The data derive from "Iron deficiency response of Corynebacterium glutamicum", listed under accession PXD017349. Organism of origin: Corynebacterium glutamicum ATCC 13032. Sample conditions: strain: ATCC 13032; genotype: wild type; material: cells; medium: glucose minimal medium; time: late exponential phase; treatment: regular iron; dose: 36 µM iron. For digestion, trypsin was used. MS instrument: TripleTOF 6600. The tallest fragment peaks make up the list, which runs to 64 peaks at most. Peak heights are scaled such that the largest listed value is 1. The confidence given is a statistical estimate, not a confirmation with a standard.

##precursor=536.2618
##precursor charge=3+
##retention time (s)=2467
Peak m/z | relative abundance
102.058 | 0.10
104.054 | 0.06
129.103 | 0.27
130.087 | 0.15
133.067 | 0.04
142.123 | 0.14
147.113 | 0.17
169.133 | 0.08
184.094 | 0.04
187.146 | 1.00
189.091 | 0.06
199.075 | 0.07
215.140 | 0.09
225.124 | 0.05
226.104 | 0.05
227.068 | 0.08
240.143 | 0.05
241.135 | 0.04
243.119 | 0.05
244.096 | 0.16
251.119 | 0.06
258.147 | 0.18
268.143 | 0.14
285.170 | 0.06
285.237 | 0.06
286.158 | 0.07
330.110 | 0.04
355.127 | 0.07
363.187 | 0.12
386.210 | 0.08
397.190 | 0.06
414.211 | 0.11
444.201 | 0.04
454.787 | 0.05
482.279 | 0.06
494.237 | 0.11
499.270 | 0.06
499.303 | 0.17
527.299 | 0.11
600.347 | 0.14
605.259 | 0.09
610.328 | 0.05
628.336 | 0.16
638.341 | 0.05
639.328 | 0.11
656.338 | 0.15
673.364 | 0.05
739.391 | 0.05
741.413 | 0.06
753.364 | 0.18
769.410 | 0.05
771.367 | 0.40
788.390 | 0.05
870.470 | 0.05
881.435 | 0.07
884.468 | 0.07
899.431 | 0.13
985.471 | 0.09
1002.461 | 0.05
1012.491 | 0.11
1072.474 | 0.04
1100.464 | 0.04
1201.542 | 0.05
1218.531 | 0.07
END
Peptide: TIQREIEDQMSEK (confidence 0.99)
Modifications: none
Chemical formula: C65H111N19O26S
Theoretical neutral mass: 1605.7668 Da
Precursor error: -2.0 ppm
Matched intensity: 47%
Bond coverage: 9 of 12
Source protein: ATPases with chaperone activity, ATP-binding subunit (Cgl2678, Q8NMA0)
Protein's organism: Corynebacterium glutamicum
Residues whose order the peaks leave open: Q3-R4, D8-Q9, S11-E12
Peak identities: 147.11 = y1, 363.19 = y3, 494.24 = y4, 753.36 = y12^2+, 215.14 = b2, 499.30 = b4, 628.34 = b5, 741.41 = b6, 870.47 = b7, 129.10 = y1-H2O, 130.09 = y1-NH3, 258.15 = y2-H2O, 605.26 = y5-NH3, 482.28 = b4-NH3, 610.33 = b5-H2O, 187.15 = a2, 600.35 = a5, 414.21 = int(QRE), 104.05 = imm M